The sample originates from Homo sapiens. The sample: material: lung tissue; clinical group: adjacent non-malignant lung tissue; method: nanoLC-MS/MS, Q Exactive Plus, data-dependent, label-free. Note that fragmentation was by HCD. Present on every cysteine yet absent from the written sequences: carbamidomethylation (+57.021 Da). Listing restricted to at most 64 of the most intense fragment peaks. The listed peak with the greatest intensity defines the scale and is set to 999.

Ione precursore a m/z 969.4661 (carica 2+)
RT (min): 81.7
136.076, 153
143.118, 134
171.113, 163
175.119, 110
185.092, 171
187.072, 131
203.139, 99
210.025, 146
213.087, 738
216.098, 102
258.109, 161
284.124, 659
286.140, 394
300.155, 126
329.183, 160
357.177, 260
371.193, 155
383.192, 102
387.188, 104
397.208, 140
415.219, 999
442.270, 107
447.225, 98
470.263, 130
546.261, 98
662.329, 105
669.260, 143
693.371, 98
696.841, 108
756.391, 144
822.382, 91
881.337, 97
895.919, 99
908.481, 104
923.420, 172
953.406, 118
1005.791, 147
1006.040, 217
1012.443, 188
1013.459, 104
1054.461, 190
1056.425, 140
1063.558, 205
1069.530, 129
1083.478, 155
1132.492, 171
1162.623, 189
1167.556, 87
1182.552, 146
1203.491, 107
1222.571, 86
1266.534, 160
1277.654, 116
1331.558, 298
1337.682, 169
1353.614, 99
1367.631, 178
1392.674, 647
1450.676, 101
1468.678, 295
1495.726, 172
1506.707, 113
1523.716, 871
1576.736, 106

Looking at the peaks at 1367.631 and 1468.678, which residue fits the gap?
The gap equals 101.047 and corresponds to threonine (T), which has a residue mass of 101.048.

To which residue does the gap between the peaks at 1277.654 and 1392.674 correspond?
The residue mass of aspartate (D) is 115.027, which matches the gap of 115.020.

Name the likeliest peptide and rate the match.
VADALTNAVAHVDDMPN(+0.98)AL
Estimated confidence: 99%

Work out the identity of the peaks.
{"143.118": "a2", "171.113": "b2", "185.092": "int PN(+0.98)-CO", "187.072": "int AD", "203.139": "y2", "213.087": "int PN(+0.98)", "216.098": "int TN", "258.109": "int ADA", "284.124": "int PN(+0.98)A", "286.140": "b3", "300.155": "y3-H2O", "329.183": "a4", "357.177": "b4", "371.193": "int ADAL", "397.208": "y4-H2O", "415.219": "y4", "442.270": "a5", "470.263": "b5", "546.261": "y5", "696.841": "b14(2+)", "756.391": "b8", "908.481": "b10-H2O", "1012.443": "y9", "1063.558": "b11", "1083.478": "y10", "1162.623": "b12", "1182.552": "y11", "1277.654": "b13", "1367.631": "y13", "1392.674": "b14", "1450.676": "y14-H2O", "1468.678": "y14", "1495.726": "a15", "1506.707": "b15-NH3", "1523.716": "b15"}

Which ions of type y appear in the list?
y2, y4, y5, y9, y10, y11, y13 and y14.

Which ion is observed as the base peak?
m/z 415.219 is due to y4, that is, the last 4 residues (PNAL), charge 1+.

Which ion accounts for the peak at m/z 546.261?
The identity of the m/z 546.261 peak is y5: the last 5 residues (MPNAL), charge 1+.